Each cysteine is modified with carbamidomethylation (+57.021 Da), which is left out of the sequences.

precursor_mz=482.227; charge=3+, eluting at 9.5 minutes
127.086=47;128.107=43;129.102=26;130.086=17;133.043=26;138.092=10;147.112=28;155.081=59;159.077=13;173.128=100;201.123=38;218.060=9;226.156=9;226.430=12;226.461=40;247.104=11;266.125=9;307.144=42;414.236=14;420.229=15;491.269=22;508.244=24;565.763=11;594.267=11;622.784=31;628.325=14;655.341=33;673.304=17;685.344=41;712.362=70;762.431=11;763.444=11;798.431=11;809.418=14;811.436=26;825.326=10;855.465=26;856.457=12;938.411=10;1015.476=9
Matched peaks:
m/z 147.112: y1+
m/z 307.144: y2+
m/z 420.229: y3+
m/z 491.269: y4+
m/z 628.325: y5+
m/z 685.344: y6+
m/z 798.431: y7+
m/z 855.465: y8+
m/z 1015.476: y9+
m/z 508.244: y9++
m/z 565.763: y10++
m/z 594.267: y11++
m/z 622.784: y12++
m/z 673.304: y13++
m/z 201.123: b2+
m/z 129.102: y1-H2O+
m/z 130.086: y1-NH3+
m/z 173.128: a2+
m/z 159.077: int(TG)
m/z 218.060: int(CG)
m/z 266.125: int(GHA)
m/z 133.043: immonium C(cam)
First choice: VTGGDCGLGHALCK
Confidence in the match: very high, 99%
Mods: only the fixed ones; Molecular formula: C58H97N19O20S2; Intensity explained: 55%; Bond coverage: 13 of 13; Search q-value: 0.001; Protein: 17-beta-hydroxysteroid dehydrogenase type 2 (HSD17B2, P37059); Species: Homo sapiens

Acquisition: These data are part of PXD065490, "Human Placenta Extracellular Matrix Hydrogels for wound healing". The sample was taken from Homo sapiens. Conditions of this sample: material: decellularized placental extracellular matrix. The protease here was trypsin. Spectrometer: Orbitrap Exploris 480.